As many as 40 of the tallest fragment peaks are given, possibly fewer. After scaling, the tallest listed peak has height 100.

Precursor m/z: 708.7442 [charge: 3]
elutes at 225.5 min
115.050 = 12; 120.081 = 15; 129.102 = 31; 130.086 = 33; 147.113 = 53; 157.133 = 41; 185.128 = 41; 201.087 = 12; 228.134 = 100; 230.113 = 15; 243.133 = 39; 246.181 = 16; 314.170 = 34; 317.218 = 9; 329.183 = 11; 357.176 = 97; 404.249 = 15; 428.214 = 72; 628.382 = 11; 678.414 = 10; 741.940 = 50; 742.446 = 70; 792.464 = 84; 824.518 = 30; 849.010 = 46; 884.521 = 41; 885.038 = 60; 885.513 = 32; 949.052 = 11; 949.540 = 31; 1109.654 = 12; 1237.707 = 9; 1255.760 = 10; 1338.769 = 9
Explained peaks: y1+ = 147.113, y2+ = 246.181, y3+ = 317.218, y4+ = 404.249, y8+ = 824.518, y11+ = 1255.760, y11++ = 628.382, y14++ = 741.940, y15++ = 792.464, y16++ = 849.010, y17++ = 884.521, y18++ = 949.052, b1+ = 115.050, b2+ = 228.134, b3+ = 357.176, b4+ = 428.214, y1-H2O+ = 129.102, y1-NH3+ = 130.086, a3+ = 329.183, internal AL-CO = 157.133, internal AL = 185.128, internal EA = 201.087, internal TGA = 230.113, internal LE = 243.133, internal LEA = 314.170, imm. F = 120.081, y14++ iso1 = 742.446
ID: [Carbamyl]-ALEALTGAVFQRPPLISAVK
Probability: 85%
Elemental formula: C97H162N26O27; Share of listed intensity explained: 86%; Bonds covered: 12 of 19; Order not fixed by the main ion series: G7-V9, F10-R12, P13-I16

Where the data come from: The peptides come from proteins digested with trypsin. Acquisition was done on Q Exactive.